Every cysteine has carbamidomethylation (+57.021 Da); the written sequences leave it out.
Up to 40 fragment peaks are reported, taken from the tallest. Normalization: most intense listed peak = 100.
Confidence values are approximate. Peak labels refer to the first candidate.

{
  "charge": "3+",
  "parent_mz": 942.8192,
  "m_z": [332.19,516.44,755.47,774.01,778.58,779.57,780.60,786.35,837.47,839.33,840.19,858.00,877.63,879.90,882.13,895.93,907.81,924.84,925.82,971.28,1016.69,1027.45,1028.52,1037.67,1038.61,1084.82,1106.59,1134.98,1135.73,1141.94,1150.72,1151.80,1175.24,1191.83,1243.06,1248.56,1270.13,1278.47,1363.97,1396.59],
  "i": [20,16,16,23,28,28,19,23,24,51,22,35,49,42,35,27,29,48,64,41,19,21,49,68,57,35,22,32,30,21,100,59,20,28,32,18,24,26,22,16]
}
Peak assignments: -
Peptide call: unknown
Neutral mass: 2825.436 Da

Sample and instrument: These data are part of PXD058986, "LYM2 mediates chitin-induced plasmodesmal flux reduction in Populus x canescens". The biological material was derived from Populus tremula x Populus alba. Leaf extract chitin magnetic-bead pull-down, SDS-PAGE, excised gel region in-gel trypsin digest, C18 stage tip; nanoLC on Acclaim PepMap RSLC, Orbitrap Velos Pro, data-dependent top15 CID in ion trap (MaxQuant peak lists). Conditions of this sample: strain: INRA 717-1B4; material: leaf; extract: chitin bead affinity pull-down, SDS-PAGE gel slice in-gel tryptic digest. The proteins had been digested by trypsin. Tandem mass spectra were obtained on LTQ Orbitrap Velos. Fragment m/z values are accurate only to about 0.5.